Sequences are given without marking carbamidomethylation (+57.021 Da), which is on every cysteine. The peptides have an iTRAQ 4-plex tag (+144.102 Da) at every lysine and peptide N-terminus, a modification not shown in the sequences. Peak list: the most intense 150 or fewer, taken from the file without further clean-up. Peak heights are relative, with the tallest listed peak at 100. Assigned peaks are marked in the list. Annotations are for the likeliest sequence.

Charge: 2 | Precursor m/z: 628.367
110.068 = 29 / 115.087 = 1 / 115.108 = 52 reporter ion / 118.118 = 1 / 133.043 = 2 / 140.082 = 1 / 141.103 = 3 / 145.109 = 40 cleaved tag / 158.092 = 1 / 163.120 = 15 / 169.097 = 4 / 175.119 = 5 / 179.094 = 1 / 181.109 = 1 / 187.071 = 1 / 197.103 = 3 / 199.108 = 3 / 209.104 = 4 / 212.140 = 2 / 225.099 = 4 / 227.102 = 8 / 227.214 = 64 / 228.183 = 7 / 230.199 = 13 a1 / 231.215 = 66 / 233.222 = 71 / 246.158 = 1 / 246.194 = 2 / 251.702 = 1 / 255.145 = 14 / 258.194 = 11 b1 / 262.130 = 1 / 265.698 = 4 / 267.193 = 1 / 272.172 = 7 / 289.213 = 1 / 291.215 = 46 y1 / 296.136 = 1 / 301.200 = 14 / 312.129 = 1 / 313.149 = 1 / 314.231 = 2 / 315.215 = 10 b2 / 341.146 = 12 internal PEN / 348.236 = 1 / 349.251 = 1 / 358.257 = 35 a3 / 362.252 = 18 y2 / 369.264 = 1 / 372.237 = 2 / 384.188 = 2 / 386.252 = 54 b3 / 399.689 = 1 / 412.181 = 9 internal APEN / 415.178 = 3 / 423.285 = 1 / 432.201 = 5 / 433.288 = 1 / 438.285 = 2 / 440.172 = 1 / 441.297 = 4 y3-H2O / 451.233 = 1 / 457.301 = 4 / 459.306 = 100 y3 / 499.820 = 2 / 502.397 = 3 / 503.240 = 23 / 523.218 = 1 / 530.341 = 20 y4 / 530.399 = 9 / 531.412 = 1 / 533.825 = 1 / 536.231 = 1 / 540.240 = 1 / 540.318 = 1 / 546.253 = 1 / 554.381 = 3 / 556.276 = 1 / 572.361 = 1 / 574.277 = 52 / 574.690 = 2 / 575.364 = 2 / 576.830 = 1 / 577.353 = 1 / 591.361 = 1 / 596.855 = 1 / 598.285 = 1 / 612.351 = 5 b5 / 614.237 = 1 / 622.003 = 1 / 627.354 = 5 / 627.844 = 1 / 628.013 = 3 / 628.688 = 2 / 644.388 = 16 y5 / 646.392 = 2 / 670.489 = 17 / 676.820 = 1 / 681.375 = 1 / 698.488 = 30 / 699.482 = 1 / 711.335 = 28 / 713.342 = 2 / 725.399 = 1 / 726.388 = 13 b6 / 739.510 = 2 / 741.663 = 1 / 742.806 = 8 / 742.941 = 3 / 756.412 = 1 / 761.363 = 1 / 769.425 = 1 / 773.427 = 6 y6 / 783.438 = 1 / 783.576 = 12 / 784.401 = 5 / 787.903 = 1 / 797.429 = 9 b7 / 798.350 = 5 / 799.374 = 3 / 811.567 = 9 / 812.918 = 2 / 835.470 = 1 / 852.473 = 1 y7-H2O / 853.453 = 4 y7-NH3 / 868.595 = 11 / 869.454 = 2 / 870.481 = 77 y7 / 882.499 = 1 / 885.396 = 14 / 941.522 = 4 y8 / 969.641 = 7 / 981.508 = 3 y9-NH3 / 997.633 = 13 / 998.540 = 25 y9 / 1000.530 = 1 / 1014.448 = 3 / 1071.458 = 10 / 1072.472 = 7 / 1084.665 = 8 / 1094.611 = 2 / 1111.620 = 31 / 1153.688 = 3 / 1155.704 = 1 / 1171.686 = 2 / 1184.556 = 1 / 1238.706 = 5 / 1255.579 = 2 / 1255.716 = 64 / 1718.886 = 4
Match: IGAPENAPAK (prob. 0.99)
Modifications: only the fixed ones
Formula: C50[13C]6H94N14[15N]2O16
Intensity explained: 41%

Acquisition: The sample material stems from Neisseria gonorrhoeae. Sample details: material: cells; medium: GC agar; time: 20 h growth; extract: whole-cell lysate, tryptic peptides; itraq channels: reference strain ATCC 49226 (114) and three cephalosporin-resistant clinical isolates (115, 116, 117). The digesting enzyme was trypsin. Measured on Q Exactive.